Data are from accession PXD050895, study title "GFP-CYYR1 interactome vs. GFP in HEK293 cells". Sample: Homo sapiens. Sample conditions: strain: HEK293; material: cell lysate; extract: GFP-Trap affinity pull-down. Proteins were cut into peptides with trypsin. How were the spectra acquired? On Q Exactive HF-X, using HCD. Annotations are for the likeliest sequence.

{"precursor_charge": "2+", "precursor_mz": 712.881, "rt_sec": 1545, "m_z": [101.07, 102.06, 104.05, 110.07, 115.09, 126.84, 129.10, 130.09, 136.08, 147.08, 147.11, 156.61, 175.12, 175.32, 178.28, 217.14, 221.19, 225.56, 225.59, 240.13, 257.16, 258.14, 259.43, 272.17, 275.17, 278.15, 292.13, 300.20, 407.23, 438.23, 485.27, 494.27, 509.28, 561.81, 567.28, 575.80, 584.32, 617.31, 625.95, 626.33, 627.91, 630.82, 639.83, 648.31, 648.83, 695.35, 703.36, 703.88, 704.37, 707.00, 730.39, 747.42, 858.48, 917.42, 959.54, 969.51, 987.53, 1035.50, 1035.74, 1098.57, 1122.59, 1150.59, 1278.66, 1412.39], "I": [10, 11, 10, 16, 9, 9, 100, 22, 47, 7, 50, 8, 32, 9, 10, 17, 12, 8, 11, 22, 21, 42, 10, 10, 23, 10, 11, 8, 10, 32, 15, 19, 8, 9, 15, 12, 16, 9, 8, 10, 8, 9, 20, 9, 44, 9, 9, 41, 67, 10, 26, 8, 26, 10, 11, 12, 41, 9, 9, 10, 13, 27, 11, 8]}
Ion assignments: 147.11 is y1, 275.17 is y2, 438.23 is y3, 567.28 is y4, 617.31 is b5, 730.39 is b6, 858.48 is b7, 987.53 is b8, 494.27 is b8 2+, 1150.59 is b9, 575.80 is b9 2+, 1278.66 is b10, 639.83 is b10 2+, 129.10 is y1-H2O, 130.09 is y1-NH3, 257.16 is y2-H2O, 258.14 is y2-NH3, 969.51 is b8-H2O, 485.27 is b8-H2O 2+, 630.82 is b10-H2O 2+, 217.14 is a2, 959.54 is a8, 1122.59 is a9, 703.88 is prec-H2O 2+, 704.37 is prec-NH3 2+, 292.13 is int(YQ), 101.07 is immonium Q, 102.06 is immonium E, 104.05 is immonium M, 136.08 is immonium Y
Likeliest peptide: MLRESLKEYQK
Confidence: almost certain, 99%
PTMs: none; Elemental formula: C62H105N17O19S; Theoretical neutral mass: 1423.7493 Da; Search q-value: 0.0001; From protein: Nuclear pore complex protein Nup155 (NUP155, O75694)